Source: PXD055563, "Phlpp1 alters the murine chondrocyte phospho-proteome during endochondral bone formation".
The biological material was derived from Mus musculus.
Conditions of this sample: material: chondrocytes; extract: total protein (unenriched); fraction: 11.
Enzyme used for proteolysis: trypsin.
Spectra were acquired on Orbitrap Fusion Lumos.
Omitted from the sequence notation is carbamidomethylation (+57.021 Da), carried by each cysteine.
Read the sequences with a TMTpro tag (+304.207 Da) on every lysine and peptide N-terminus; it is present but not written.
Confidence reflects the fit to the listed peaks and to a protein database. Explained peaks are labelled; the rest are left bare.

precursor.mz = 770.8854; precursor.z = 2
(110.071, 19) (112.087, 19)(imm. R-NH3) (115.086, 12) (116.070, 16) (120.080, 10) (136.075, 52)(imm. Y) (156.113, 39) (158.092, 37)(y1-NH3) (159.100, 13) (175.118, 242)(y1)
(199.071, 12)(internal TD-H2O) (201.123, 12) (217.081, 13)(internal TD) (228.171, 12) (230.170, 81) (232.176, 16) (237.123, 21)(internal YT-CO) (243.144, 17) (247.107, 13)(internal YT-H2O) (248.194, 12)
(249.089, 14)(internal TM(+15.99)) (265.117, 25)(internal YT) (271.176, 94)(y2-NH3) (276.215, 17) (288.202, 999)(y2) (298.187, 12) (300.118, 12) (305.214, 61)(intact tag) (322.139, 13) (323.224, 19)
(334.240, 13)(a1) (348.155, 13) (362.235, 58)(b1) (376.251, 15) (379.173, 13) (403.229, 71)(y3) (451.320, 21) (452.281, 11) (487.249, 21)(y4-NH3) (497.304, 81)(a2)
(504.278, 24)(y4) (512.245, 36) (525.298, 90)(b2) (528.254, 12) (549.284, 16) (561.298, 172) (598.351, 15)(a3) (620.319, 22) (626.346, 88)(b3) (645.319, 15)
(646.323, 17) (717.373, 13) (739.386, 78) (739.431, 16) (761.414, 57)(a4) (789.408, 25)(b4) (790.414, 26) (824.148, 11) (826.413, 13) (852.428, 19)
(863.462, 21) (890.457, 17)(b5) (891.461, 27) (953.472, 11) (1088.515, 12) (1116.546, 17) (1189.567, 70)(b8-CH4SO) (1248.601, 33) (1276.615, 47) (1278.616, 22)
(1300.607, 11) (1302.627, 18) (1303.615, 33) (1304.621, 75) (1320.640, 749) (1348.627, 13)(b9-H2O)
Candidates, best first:
  GYTYTM(+15.99)TDIR: secure
Precursor mass error: -0.1 ppm | Explained intensity: 53% | Source protein: Calpain-6 (Capn6, O35646) | Location: 251-260 | Taxon: Mus musculus | Measured neutral mass: 1539.756 Da | Order taken from the database: none